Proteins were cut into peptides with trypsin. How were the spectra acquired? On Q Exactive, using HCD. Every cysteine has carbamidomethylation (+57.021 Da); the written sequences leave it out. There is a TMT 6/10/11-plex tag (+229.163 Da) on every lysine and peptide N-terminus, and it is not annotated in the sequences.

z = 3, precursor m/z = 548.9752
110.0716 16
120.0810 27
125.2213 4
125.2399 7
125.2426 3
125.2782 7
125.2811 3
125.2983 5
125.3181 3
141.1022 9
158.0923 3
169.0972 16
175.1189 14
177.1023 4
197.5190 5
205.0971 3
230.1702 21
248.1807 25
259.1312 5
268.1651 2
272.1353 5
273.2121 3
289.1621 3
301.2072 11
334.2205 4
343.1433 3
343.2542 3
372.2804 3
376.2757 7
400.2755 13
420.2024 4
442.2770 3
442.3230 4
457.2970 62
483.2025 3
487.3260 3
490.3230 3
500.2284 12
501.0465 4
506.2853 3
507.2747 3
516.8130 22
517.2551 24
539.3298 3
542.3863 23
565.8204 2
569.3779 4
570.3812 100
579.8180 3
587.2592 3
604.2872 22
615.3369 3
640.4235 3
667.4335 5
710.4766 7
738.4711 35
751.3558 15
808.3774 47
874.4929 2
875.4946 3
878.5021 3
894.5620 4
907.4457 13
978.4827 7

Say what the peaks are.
{"175.12": "y_1", "289.16": "y_2", "420.20": "y_3", "517.26": "y_4", "259.13": "y_4^2+", "604.29": "y_5", "751.36": "y_6", "808.38": "y_7", "907.45": "y_8", "978.48": "y_9", "301.21": "b_1", "400.28": "b_2", "457.30": "b_3", "570.38": "b_4", "667.43": "b_5", "738.47": "b_6", "894.56": "b_8", "158.09": "y_1-NH3", "272.14": "y_2-NH3", "500.23": "y_4-NH3", "587.26": "y_5-NH3", "273.21": "a_1", "372.28": "a_2", "542.39": "a_4", "710.48": "a_6", "141.10": "int PA-CO", "169.10": "int PA", "177.10": "int GF-CO", "205.10": "int GF", "268.17": "int GIP", "343.14": "int PMN", "120.08": "imm. F", "230.17": "tag ion"}

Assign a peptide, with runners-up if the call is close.
AVGIPAVGFSPMNR 0.99

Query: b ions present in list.
b1, b2, b3, b4, b5, b6 and b8.

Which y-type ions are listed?
y1, y2, y3, y4, y5, y6, y7, y8 and y9.